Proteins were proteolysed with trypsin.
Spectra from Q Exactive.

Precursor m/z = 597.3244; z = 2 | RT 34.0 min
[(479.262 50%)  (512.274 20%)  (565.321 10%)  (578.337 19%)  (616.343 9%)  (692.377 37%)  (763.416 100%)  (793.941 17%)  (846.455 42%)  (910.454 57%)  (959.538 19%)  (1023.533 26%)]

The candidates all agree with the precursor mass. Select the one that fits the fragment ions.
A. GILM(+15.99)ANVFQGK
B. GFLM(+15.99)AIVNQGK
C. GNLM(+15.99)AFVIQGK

Option A, GILM(+15.99)ANVFQGK. Count the b and y ions that match: 7 for A, 0 for B and 0 for C.

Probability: 99%
Interpreted peaks: y4 (479.262) | y9²⁺ (512.274) | y5 (578.337) | y6 (692.377) | y7 (763.416) | y8-CH4SO (846.455) | y8 (910.454) | y9-CH4SO (959.538) | y9 (1023.533)